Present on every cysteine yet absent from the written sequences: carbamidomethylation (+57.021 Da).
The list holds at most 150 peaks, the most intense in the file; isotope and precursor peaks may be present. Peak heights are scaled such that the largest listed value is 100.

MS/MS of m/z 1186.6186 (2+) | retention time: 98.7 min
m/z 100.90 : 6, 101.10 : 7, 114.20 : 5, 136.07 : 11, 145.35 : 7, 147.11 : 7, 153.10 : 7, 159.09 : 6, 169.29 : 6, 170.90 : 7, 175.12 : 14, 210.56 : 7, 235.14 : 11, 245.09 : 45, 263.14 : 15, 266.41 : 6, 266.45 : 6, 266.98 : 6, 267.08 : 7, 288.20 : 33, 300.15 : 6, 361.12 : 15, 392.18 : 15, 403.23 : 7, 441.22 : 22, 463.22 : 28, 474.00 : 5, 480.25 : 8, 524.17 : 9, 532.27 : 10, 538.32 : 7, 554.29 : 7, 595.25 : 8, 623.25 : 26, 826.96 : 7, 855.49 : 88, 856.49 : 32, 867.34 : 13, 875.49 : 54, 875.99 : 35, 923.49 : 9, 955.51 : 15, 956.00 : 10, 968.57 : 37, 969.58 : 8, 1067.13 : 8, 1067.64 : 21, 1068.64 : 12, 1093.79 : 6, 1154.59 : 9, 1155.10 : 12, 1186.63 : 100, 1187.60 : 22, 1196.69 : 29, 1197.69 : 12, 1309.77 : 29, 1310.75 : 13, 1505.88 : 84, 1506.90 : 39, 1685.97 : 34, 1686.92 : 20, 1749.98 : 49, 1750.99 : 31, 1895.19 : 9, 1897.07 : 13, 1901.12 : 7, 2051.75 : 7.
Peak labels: 175.12: y1 +R, 288.20: y2 +I, 403.23: y3 +D, 532.27: y4 +E, 855.49: y7 +PLI, 968.57: y8 +L, 1067.64: y9 +V, 1196.69: y10 +E, 1309.77: y11 +L, 1505.88: y13 +PV, 826.96: y14²⁺ +M(+15.99), 1749.98: y15 +P, 875.49: y15²⁺, 955.51: y16²⁺ +C, 263.14: b2 +YV, 392.18: b3 +E, 463.22: b4 +A, 623.25: b5 +C, 867.34: b7 +PM(+15.99), 1685.97: y15-CH4SO, 235.14: a2, 595.25: a5, 245.09: int(PM(+15.99)), 300.15: int(VEA), 361.12: int(EAC), 441.22: int(PM(+15.99)PV), 538.32: int(PVLEV), 136.07: imm(Y), 856.49: y7 M+1, 875.99: y15²⁺ M+1, 969.58: y8 M+1, 1068.64: y9 M+1, 1197.69: y10 M+1, 1750.99: y15 M+1
Peptide: YVEACPM(+15.99)PVLEVLPLIEDIR, 99%
Mods: oxidation on M7 | Monoisotopic mass: 2371.2167 Da | Error: +2.5 ppm | Share of listed intensity explained: 68% | Backbone bonds with an ion: 15 of 19 | Taxon: Marchantia polymorpha | Measured neutral mass: 2371.223 Da

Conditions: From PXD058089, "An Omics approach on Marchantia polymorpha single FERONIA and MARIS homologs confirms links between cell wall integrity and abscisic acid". This one is from Marchantia polymorpha. Peptides were generated by digestion with trypsin. Run on Q Exactive Plus, fragmented with HCD.